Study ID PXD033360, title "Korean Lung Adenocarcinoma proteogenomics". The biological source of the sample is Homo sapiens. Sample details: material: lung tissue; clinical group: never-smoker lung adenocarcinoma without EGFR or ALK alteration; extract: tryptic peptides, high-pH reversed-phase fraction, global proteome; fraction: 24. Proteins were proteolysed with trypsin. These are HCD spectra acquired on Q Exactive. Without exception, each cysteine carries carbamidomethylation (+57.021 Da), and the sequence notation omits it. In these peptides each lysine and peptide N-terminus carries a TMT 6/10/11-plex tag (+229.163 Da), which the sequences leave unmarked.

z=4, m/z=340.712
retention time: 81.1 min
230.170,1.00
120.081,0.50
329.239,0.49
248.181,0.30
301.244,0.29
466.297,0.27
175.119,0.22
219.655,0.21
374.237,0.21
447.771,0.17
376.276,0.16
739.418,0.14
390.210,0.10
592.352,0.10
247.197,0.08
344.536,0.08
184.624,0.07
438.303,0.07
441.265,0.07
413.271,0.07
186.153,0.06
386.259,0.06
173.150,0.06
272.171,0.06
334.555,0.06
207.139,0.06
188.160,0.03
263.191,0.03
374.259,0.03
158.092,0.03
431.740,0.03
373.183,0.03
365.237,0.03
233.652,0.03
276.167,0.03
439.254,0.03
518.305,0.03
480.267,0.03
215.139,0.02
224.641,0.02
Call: VHFKNTR
Certainty: high
Next best: none in contention
Mods: only the fixed ones; Formula: C56[13C]8H104N16[15N]2O14; Monoisotopic mass: 1358.8188 Da; Intensity explained: 66%; Backbone bonds with an ion: 6 of 6; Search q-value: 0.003; Neutral mass: 1358.819 Da
Assignments:
* 120.081 = immonium F
* 158.092 = y1-NH3
* 175.119 = y1
* 230.170 = tag ion
* 233.652 = b2^2
* 276.167 = y2
* 301.244 = a1
* 329.239 = b1
* 344.536 = y6^3
* 373.183 = y3-NH3
* 374.237 = y4^2
* 390.210 = y3
* 438.303 = a2
* 439.254 = y5-NH3^2
* 447.771 = y5^2
* 466.297 = b2